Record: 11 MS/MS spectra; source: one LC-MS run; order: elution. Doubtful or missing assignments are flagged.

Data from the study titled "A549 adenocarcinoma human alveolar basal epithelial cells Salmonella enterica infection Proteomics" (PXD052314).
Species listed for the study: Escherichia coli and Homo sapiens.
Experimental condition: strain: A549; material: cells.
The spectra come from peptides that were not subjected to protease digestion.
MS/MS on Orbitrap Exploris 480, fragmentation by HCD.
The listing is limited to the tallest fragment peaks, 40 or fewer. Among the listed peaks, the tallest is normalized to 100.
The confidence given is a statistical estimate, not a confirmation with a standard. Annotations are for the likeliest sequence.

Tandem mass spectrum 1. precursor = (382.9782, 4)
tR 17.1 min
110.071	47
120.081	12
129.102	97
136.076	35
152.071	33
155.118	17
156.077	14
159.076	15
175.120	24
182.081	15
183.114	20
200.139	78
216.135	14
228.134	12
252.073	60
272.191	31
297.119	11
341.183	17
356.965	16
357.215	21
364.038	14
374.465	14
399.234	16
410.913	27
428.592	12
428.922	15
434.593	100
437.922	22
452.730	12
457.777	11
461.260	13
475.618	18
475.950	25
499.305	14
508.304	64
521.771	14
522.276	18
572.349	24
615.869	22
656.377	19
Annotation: y1 at 175.120, y4^2+ at 272.191, y7^2+ at 457.777, y8^2+ at 508.304, y9^2+ at 572.349, y10^2+ at 615.869, y10^3+ at 410.913, y11^3+ at 434.593, b2 at 228.134, y8-H2O^2+ at 499.305, a2 at 200.139
Call: NIASKTQKDVIRR, 0.99

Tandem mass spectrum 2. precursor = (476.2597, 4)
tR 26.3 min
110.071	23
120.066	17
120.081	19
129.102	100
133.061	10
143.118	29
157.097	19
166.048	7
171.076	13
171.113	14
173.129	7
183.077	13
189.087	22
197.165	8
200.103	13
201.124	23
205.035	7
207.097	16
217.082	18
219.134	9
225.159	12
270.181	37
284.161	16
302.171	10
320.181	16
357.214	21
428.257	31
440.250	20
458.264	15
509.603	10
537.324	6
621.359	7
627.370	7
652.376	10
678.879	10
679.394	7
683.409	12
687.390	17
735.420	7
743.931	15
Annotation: y1 at 133.061, y12^2+ at 687.390, y13^2+ at 743.931, b2 at 200.103, y12-NH3^2+ at 678.879, y13-NH3^2+ at 735.420, b2-NH3 at 183.077, immonium H at 110.071
Call: AQSELAAHQKKILHVDN, 0.90

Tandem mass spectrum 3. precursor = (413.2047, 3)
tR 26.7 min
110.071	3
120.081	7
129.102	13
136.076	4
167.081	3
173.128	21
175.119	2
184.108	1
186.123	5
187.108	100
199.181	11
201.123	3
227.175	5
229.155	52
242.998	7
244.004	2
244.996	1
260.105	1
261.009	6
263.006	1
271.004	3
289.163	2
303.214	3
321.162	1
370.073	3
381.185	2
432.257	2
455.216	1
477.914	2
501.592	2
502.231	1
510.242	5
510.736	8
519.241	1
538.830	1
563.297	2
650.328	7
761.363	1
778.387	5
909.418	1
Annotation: y1 at 175.119, y2 at 303.214, y3 at 432.257, y4 at 563.297, y5 at 650.328, y6 at 778.387, y7^2+ at 455.216, y8^2+ at 519.241, b2 at 201.123, y6-NH3 at 761.363, y6-NH3^2+ at 381.185, y8-H2O^2+ at 510.242, y8-NH3^2+ at 510.736, a2 at 173.128
Call: SLQMQSMEKR, 0.99

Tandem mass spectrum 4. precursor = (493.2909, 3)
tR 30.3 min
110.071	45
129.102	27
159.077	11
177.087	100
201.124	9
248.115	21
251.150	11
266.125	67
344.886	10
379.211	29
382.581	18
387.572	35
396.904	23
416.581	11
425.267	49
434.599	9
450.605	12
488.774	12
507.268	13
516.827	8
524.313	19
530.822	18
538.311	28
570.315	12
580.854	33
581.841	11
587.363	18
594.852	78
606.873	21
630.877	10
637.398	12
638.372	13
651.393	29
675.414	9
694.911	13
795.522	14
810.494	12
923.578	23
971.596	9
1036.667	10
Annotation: y2 at 177.087, y10 at 971.596, y12^2+ at 606.873, y13^2+ at 675.414, y13^3+ at 450.605, b3 at 266.125, b4 at 379.211, b5 at 507.268, b10^2+ at 488.774, b11^2+ at 538.311, b12^2+ at 594.852, b13^2+ at 651.393, b14^2+ at 694.911, y2-H2O at 159.077, b3-H2O at 248.115, IS internal at 201.124, HL internal at 251.150, immonium H at 110.071
Call: GAHLQGGAKRVIISA, 0.99

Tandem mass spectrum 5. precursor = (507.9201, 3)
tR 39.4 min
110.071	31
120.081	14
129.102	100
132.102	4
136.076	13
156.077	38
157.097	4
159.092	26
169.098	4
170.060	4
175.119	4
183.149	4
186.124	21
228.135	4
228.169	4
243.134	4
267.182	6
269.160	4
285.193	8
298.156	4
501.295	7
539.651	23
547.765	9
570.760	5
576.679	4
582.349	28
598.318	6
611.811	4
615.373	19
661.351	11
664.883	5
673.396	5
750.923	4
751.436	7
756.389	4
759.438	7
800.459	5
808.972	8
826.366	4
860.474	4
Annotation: y1 at 156.077, y2 at 269.160, y5 at 598.318, y11^2+ at 547.765, y12^2+ at 611.811, b11^2+ at 570.760, immonium H at 110.071, immonium W at 159.092
Call: [Acetyl]-AWKSGGASHSELIH, 0.90

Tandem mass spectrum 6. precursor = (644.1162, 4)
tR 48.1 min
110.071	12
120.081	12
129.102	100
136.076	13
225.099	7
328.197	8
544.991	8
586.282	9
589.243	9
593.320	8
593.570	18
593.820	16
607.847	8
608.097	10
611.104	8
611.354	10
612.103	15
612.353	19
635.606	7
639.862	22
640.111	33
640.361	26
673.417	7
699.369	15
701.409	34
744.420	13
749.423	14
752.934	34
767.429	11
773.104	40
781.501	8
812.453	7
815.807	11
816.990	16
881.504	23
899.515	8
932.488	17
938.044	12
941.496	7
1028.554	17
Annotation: y12^2+ at 752.934, y13^2+ at 816.990, y13^3+ at 544.991, y14^2+ at 881.504, y15^2+ at 938.044, y18^3+ at 749.423, y19^3+ at 773.104, y20^3+ at 815.807, y20^4+ at 612.103, b4 at 328.197, b6 at 586.282, b7 at 699.369, b8 at 812.453, b9 at 941.496, y12-NH3^2+ at 744.420, b3-H2O^2+ at 120.081, precursor-NH3^4+ at 639.862, immonium Y at 136.076, y20^4+ iso1 at 612.353, precursor-NH3^4+ iso1 at 640.111, precursor-NH3^4+ iso2 at 640.361
Call: GAKAEEILEKGLKVREYELRKN, 0.90

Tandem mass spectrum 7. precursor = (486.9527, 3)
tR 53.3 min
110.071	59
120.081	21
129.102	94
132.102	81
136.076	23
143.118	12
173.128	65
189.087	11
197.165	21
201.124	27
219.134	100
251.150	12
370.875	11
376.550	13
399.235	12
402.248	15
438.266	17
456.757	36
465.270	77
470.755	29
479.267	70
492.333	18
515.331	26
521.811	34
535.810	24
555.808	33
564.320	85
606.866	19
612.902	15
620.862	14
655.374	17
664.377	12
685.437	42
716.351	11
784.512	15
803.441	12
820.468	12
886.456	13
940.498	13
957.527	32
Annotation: y1 at 132.102, y2 at 219.134, b4 at 492.333, b7 at 820.468, b8 at 957.527, b8^2+ at 479.267, b9^2+ at 535.810, b10^2+ at 564.320, b11^2+ at 620.862, b12^2+ at 664.377, y2-H2O at 201.124, b7-NH3 at 803.441, b8-NH3 at 940.498, b8-NH3^2+ at 470.755, b10-NH3^2+ at 555.808, b12-H2O^2+ at 655.374, LH internal at 251.150, immonium H at 110.071
Call: KILHVDNHIGISI, 0.99

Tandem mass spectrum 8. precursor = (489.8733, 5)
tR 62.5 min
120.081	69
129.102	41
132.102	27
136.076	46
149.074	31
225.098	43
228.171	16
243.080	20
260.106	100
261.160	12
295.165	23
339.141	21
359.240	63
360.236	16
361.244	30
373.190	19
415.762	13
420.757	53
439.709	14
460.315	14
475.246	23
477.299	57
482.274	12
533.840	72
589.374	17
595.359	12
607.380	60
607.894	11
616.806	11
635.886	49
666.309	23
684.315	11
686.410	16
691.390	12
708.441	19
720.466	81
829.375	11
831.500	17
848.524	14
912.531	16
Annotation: y3 at 359.240, y7^2+ at 420.757, y8^2+ at 477.299, y9^2+ at 533.840, y10^2+ at 607.380, y11^2+ at 635.886, y12^2+ at 686.410, b2 at 225.098, b3 at 339.141, b8^2+ at 439.709, b12^2+ at 616.806, FI internal at 261.160, PIRD internal at 482.274, PIRDI internal at 595.359, immonium F at 120.081
Call: SHNPEQKGVPTGFILPIRDIRA, 0.90
Another precursor seems to contribute: MQIFVKTL [z=2] - y1 at 132.102, b2 at 260.106, y3 at 361.244, b3 at 373.190, y4 at 460.315, y6 at 720.466, y7 at 848.524

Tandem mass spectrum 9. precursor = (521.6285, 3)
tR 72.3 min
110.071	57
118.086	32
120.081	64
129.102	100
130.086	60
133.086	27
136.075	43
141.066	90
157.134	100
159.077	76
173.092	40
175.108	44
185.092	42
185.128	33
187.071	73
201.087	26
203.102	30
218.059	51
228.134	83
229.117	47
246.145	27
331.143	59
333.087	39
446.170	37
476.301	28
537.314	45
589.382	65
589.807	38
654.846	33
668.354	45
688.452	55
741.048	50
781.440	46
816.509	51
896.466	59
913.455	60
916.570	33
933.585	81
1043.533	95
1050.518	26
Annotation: y1 at 118.086, y2 at 246.145, y8 at 933.585, b2 at 187.071, y2-H2O at 228.134, y2-NH3 at 229.117, y8-NH3 at 916.570, a2 at 159.077, CNL internal at 331.143, DCN internal at 333.087, DCNL internal at 446.170, PKLH internal at 476.301, PKLHI internal at 589.382, PKLHIV internal at 688.452, immonium H at 110.071
Call: ADCNLLPKLHIVQV, 0.90
Another precursor seems to contribute: TTAIAEAWARLDHKFDLMYAKR [z=5] - b2 at 203.102, y4 at 537.314, y5 at 668.354, y6 at 781.440, y7 at 896.466, y8 at 1043.533

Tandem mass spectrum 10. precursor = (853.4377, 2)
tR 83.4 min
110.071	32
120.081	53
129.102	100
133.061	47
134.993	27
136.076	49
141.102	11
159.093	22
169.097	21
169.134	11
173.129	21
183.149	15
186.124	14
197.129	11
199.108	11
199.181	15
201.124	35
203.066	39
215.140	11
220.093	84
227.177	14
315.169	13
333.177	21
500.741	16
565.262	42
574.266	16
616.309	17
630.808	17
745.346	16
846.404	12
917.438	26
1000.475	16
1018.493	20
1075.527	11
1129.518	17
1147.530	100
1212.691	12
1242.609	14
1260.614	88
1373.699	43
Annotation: y1 at 133.061, y2 at 220.093, y3 at 333.177, b5 at 616.309, b6 at 745.346, b7 at 846.404, b8 at 917.438, b9 at 1018.493, b10 at 1147.530, b10^2+ at 574.266, b11 at 1260.614, b11^2+ at 630.808, b12 at 1373.699, y2-NH3 at 203.066, y3-H2O at 315.169, b2-NH3 at 199.108, b9-H2O at 1000.475, b9-H2O^2+ at 500.741, b10-H2O at 1129.518, b10-H2O^2+ at 565.262, b11-H2O at 1242.609, LS-CO internal at 173.129, LL-CO internal at 199.181, LS internal at 201.124, LL internal at 227.177, immonium W at 159.093
Call: KSWDVETATELLLSN, 0.99

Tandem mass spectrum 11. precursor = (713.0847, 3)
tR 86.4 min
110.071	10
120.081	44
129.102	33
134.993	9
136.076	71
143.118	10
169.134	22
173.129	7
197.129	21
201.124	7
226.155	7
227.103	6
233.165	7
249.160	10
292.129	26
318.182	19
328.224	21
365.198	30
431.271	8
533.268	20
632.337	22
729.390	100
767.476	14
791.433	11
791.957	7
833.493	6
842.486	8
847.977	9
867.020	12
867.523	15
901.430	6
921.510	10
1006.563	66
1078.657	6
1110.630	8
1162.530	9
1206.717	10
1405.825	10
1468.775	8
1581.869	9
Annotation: y3 at 328.224, y13^2+ at 767.476, y15^2+ at 867.020, b3 at 292.129, immonium Y at 136.076, y15^2+ iso1 at 867.523
Call: GAYLAQPLLREVLEKQPVL, 0.60